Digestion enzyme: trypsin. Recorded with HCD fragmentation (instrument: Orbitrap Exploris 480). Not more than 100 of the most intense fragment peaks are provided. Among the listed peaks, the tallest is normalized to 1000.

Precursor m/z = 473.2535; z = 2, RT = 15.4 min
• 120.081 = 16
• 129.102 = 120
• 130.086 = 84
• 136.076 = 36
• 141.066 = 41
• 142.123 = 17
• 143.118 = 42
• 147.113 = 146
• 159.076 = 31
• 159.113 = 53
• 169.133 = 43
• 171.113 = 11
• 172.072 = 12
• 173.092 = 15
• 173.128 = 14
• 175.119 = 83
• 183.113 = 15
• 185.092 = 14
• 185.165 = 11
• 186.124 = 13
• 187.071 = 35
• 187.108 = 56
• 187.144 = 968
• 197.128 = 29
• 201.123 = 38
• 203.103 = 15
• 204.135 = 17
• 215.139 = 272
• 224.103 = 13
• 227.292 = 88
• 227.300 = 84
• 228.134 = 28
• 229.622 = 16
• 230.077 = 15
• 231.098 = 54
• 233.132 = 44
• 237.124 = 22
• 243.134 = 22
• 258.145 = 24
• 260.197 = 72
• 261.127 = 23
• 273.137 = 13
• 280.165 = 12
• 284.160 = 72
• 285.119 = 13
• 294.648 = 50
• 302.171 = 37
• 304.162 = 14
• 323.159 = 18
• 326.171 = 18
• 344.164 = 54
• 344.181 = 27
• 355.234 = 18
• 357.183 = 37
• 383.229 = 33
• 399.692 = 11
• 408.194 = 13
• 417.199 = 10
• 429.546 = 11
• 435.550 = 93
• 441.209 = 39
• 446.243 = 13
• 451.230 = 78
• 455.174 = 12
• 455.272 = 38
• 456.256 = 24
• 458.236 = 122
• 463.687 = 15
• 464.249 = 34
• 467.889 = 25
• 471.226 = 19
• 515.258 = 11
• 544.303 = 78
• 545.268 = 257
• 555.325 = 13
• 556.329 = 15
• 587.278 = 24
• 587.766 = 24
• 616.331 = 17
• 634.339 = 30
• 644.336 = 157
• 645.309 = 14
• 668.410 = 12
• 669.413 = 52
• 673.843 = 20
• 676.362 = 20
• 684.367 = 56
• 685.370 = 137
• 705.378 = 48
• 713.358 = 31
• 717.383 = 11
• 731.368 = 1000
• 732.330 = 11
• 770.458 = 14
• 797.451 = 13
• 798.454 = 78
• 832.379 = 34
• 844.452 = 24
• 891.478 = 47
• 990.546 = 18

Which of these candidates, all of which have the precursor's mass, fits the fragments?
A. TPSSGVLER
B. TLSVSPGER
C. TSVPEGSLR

Answer: B, TLSVSPGER.

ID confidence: 0.99
Assignments: 159.076 [GE-CO internal]; 159.113 [SV-CO internal]; 173.128 [LS-CO internal]; 175.119 [y1]; 183.113 [LS-H2O internal]; 185.092 [SP internal]; 187.071 [GE internal]; 187.108 [SV internal]; 187.144 [a2]; 197.128 [b2-H2O]; 201.123 [LS internal]; 215.139 [b2]; 229.622 [y4++]; 273.137 [y5++]; 284.160 [b3-H2O]; 302.171 [b3]; 304.162 [y2]; 357.183 [y7-H2O++]; 383.229 [b4-H2O]; 441.209 [y4-NH3]; 458.236 [y4]; 464.249 [parent-H2O++]; 545.268 [y5]; 644.336 [y6]; 713.358 [y7-H2O]; 731.368 [y7]; 844.452 [y8]